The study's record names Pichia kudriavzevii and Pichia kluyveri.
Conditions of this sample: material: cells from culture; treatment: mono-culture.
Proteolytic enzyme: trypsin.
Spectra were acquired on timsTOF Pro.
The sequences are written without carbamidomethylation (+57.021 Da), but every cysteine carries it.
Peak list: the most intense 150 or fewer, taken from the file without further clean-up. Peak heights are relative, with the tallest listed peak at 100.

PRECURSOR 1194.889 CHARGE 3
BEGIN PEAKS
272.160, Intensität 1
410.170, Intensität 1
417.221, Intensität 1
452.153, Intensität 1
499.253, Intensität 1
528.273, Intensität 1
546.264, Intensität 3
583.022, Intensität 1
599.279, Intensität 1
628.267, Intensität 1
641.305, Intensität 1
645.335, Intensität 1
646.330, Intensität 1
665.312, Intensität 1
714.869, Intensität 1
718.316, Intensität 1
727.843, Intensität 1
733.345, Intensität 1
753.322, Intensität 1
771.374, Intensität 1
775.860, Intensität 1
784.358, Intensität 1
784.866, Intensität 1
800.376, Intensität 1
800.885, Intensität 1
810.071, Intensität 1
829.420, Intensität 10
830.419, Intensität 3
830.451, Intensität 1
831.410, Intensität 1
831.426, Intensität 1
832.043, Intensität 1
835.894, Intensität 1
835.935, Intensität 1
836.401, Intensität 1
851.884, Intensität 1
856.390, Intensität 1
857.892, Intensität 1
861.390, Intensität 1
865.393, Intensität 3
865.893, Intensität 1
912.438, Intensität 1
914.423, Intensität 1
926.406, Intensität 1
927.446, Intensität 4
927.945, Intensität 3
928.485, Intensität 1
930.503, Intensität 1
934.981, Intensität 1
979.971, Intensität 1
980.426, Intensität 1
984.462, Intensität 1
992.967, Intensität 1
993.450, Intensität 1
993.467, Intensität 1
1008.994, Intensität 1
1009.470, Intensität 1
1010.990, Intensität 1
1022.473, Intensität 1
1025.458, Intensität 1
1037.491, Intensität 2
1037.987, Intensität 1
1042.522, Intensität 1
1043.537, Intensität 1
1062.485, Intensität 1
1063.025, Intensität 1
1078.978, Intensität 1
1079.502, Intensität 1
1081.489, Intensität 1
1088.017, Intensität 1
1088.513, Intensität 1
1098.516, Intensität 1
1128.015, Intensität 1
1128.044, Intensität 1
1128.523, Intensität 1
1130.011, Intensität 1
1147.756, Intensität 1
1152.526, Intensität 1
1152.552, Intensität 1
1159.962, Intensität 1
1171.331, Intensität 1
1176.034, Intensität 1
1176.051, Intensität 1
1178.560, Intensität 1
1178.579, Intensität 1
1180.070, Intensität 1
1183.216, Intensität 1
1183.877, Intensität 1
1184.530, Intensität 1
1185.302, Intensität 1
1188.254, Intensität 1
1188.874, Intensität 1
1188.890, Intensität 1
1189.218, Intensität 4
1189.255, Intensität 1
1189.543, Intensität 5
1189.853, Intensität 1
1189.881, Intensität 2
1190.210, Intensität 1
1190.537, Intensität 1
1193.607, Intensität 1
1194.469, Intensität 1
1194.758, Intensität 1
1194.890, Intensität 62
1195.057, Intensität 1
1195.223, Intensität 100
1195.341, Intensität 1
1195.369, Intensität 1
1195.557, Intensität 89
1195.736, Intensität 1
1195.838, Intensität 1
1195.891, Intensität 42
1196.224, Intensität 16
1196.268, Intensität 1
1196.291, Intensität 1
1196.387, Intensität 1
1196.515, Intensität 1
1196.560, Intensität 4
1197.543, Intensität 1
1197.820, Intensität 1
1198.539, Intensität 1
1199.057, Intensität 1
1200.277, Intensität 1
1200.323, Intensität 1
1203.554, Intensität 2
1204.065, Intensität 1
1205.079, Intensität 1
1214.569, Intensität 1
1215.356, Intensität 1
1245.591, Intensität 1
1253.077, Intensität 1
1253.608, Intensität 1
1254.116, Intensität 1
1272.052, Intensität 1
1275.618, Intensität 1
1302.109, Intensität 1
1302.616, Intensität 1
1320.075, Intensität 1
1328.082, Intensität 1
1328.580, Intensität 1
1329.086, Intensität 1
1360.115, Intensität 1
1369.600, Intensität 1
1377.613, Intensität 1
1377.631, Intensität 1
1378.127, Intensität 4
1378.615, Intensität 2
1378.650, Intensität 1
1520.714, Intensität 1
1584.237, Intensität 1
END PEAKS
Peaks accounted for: {"1195.223": "prec 3+ isotope", "1195.557": "prec 3+ 2nd isotope", "1194.890": "prec 3+", "1195.891": "prec 3+ 3rd isotope", "829.420": "y(7)", "1189.543": "prec-NH3 3+ isotope", "927.446": "y(18) 2+", "1189.218": "prec-NH3 3+", "830.419": "y(7) isotope", "865.393": "b(15) 2+", "927.945": "y(18) 2+ isotope", "546.264": "y(4)", "1189.881": "prec-NH3 3+ 2nd isotope", "1037.491": "y(20) 2+", "1190.210": "prec-NH3 3+ 3rd isotope", "1128.523": "b(21) 2+ isotope", "1377.613": "b(26) 2+", "865.893": "b(15) 2+ isotope", "417.221": "y(3)", "1329.086": "b(25) 2+ 2nd isotope", "1128.015": "b(21) 2+", "831.426": "y(7) 2nd isotope", "928.485": "y(8)", "1042.522": "y(9)", "1178.560": "b(10)", "1037.987": "y(20) 2+ isotope", "599.279": "y(11)-NH3 2+", "1188.874": "prec-H2O 3+", "1328.082": "b(25) 2+", "980.426": "b(8)", "1152.526": "y(22) 2+", "1214.569": "y(11)", "1197.543": "y(11)-NH3", "645.335": "y(5)", "1088.017": "y(21) 2+", "1198.539": "y(11)-NH3 isotope", "1176.034": "b(22)-H2O 2+", "1302.616": "y(25) 2+ isotope", "452.153": "b(3)", "856.390": "b(15)-H2O 2+", "1328.580": "b(25) 2+ isotope", "771.374": "y(14) 2+", "1008.994": "y(19) 2+", "1079.502": "b(9)", "1302.109": "y(25) 2+", "992.967": "b(18) 2+"}
Possible sequences:
* QYCGDKDIVVTETGYPSAGNVNGDNVPSVENQR (0.99)
Modifications: only the fixed ones
Elemental formula: C149H232N44O57S
Matched intensity: 83%
Cleavages seen: 19 of 32
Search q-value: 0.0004
Residues the ladder does not order: Q1-C3, G4-I8, P16-A18, N20-V21, G23-D24, P27-S28, N31-R33